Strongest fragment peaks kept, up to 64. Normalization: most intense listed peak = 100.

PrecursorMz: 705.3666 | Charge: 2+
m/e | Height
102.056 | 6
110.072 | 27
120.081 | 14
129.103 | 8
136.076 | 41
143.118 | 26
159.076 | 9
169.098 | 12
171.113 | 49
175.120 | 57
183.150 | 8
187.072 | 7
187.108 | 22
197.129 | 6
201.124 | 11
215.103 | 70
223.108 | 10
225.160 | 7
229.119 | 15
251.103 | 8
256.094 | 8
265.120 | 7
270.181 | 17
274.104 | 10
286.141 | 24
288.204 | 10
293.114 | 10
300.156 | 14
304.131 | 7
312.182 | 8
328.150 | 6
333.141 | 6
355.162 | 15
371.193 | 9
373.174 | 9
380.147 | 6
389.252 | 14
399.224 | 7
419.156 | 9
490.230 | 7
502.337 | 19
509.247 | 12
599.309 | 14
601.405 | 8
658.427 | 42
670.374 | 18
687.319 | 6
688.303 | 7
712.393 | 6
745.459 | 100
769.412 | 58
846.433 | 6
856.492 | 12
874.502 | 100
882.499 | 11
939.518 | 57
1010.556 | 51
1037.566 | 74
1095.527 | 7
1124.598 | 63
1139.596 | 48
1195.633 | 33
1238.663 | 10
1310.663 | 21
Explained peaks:
imm. E: 102.06
imm. Y: 136.08
int(AS): 159.08
y1: 175.12
int(DA): 187.07
a2: 187.11
b2: 215.10
int(SY-CO): 223.11
int(SY): 251.10
int(DAS-H2O): 256.09
int(YE-CO): 265.12
int(GVL): 270.18
int(DAS): 274.10
b3: 286.14
y2: 288.20
int(YE): 293.11
b4-H2O: 355.16
b4: 373.17
int(SYE): 380.15
y3: 389.25
y4: 502.34
y5: 601.41
y6: 658.43
y7: 745.46
y8-H2O: 856.49
y8: 874.50
y9: 1037.57
y10: 1124.60
y11: 1195.63
y12: 1310.66
Assignment: VDASYESGVLTLR
Estimated probability: 0.99
Mass error: -0.8 ppm; Matched intensity: 60%; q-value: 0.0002; Protein: 18 kDa heat shock protein (SRIMR7_16445, A0ABY3Z1N0); Location: 103-115; Order not shown by the fragments: none

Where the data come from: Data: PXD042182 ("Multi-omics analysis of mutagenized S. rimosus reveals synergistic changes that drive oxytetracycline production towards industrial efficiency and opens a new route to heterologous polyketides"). Sample source (organism): Streptomyces rimosus subsp. rimosus. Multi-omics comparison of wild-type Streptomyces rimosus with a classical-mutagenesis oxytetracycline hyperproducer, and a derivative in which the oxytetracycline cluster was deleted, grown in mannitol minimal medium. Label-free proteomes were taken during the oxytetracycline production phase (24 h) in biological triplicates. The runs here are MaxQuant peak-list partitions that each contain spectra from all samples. Digest: trypsin. Mass spectrometer: Q Exactive HF. Fragments with a clear isotope pattern were recalculated as singly charged ions.